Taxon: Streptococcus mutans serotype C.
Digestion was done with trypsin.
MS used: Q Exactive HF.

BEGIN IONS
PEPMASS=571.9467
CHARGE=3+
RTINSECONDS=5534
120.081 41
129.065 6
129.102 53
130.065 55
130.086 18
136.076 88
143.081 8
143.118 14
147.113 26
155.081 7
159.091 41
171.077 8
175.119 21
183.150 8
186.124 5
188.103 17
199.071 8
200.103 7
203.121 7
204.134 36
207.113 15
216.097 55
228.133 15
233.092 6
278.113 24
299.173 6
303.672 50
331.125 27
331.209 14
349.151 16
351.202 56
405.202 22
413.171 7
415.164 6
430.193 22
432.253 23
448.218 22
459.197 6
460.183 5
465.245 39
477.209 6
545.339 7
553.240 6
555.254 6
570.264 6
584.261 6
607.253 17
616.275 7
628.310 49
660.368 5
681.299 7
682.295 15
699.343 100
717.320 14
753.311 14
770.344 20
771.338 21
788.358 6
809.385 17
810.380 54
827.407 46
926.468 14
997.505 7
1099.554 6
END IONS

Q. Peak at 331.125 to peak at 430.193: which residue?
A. Measured gap 99.068 versus residue mass 99.068: a match to valine (V).

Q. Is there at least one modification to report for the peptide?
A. No modification to report.

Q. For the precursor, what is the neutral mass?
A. The expression (m/z − 1.00728) × 3 evaluates to 1712.818 Da.

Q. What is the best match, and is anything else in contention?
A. NTDVWTAVQAYNFGK
Confidence in the match: 99%

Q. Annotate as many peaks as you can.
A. 120.081 is Imm-F; 129.102 is y1-H2O; 130.086 is y1-NH3; 136.076 is Imm-Y; 147.113 is y1; 159.091 is Imm-W; 186.124 is y2-H2O; 188.103 is a2; 199.071 is b2-NH3; 200.103 is internal QA; 204.134 is y2; 216.097 is b2; 228.133 is internal VQ; 278.113 is internal YN; 299.173 is internal AVQ; 331.125 is b3; 349.151 is internal AYN; 351.202 is y3; 413.171 is b4-NH3; 430.193 is b4; 448.218 is y4-NH3; 465.245 is y4; 477.209 is internal QAYN; 616.275 is b5; 628.310 is y5; 699.343 is y6; 717.320 is b6; 770.344 is b7-H2O; 771.338 is b7-NH3; 788.358 is b7; 810.380 is y7-NH3; 827.407 is y7; 926.468 is y8; 997.505 is y9